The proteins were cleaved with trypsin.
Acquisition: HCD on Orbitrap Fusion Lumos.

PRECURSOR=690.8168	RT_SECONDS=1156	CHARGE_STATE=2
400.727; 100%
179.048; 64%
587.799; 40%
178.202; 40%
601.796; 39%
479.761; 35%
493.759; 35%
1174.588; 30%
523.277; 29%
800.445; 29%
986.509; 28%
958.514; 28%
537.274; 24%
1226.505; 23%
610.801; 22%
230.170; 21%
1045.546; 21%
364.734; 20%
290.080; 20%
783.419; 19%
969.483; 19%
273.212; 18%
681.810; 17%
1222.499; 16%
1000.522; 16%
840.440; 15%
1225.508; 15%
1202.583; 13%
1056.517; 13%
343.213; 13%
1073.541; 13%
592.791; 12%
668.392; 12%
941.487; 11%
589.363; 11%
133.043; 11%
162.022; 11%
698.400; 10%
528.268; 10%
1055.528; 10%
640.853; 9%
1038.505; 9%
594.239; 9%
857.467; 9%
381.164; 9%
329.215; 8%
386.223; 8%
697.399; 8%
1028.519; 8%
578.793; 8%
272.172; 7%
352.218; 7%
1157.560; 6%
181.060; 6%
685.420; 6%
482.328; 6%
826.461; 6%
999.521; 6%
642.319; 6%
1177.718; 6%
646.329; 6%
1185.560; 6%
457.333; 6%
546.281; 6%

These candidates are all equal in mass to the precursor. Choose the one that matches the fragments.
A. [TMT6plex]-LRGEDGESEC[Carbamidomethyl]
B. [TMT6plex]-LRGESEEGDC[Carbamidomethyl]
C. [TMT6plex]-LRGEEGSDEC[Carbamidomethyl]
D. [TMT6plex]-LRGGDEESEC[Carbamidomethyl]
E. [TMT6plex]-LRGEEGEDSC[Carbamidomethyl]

Option A, [TMT6plex]-LRGEDGESEC[Carbamidomethyl].

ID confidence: high, 99%
Annotated peaks:
179.048  y_1
685.420  b_4
800.445  b_5
400.727  b_5++
857.467  b_6
986.509  b_7
493.759  b_7++
1073.541  b_8
537.274  b_8++
1202.583  b_9
601.796  b_9++
290.080  y_2-H2O
482.328  b_2-NH3
668.392  b_4-NH3
783.419  b_5-NH3
840.440  b_6-NH3
969.483  b_7-NH3
1055.528  b_8-H2O
1056.517  b_8-NH3
528.268  b_8-H2O++
1185.560  b_9-NH3
592.791  b_9-H2O++
958.514  a_7
1045.546  a_8
1174.588  a_9
681.810  precursor-H2O++
133.043  immonium C(cam)
230.170  cleaved tag